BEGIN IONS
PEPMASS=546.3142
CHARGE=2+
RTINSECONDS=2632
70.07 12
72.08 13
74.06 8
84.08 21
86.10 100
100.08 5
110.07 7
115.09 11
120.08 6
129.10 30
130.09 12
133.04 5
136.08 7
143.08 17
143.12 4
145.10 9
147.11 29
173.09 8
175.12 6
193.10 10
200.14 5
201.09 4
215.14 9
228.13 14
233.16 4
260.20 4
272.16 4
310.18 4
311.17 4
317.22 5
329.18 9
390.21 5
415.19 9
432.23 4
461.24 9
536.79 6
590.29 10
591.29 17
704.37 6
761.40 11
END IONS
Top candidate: RTFEAVAGLK [highly likely]
Mods: none
Formula: C49H82N14O14
Theoretical neutral mass: 1090.6135 Da
Precursor mass error: +0.3 ppm
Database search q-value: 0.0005
Taxon: Cryptococcus neoformans
Measured neutral mass: 1090.614 Da
Order taken from the database: R1-V6
Interpreted peaks: 72.08 immonium V, 74.06 immonium T, 84.08 immonium K-NH3, 86.10 immonium L/I, 120.08 immonium F, 129.10 y1-H2O, 130.09 y1-NH3, 147.11 y1, 260.20 y2, 317.22 y3, 704.37 b6
Likely co-fragmented peptide: GGLTGLEATNR, 2+, precursor 544.79. Ions: 175.12 y1, 228.13 b3, 329.18 b4, 390.21 y3, 461.24 y4, 590.29 y5

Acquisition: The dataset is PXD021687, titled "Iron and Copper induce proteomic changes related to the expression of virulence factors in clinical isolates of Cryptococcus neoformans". Organism(s): Cryptococcus neoformans VNI. Sample conditions: strain: clinical isolate 2807 (VNI); material: cytoplasmic protein extract of yeast cells; medium: minimal medium. Peptides were produced with trypsin as the protease. Note that the instrument was Q Exactive HF.